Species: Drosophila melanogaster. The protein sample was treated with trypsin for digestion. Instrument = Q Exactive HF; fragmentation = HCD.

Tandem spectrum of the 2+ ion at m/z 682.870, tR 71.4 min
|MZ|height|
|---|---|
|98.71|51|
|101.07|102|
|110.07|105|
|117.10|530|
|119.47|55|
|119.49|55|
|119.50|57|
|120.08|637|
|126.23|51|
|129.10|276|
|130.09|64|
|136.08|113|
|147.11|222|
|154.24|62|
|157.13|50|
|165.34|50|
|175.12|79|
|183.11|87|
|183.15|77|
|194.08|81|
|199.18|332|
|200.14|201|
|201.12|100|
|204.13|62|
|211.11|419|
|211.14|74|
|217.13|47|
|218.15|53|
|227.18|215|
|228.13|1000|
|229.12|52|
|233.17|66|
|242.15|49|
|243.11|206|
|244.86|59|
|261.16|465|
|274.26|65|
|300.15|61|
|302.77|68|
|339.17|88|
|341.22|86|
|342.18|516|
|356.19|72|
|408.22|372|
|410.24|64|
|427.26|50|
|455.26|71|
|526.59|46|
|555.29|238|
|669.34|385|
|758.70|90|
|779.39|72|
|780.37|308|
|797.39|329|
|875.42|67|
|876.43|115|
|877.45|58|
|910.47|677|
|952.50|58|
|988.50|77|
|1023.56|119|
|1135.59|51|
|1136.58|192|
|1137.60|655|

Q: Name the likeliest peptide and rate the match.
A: VQNLLQNFFGGK
How sure: near certain, 99%

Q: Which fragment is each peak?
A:
immonium Q 101.07
immonium F 120.08
y1-H2O 129.10
y1-NH3 130.09
y1 147.11
internal LL-CO 199.18
a2 200.14
y2 204.13
b2-NH3 211.11
internal LL 227.18
b2 228.13
internal LQ 242.15
internal QN 243.11
y3 261.16
internal NLL 341.22
b3 342.18
internal QNL 356.19
y4 408.22
a4 427.26
b4 455.26
y5 555.29
y6 669.34
y7-NH3 780.37
y7 797.39
y8 910.47
y9 1023.56
y10 1137.60

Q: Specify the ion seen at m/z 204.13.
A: m/z: 204.13 | Ion: y2 | Description: the last 2 residues (GK), charge 1+

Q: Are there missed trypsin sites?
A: No missed sites.

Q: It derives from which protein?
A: Heat shock protein 68 (Hsp68, O97125), residues 344 to 355.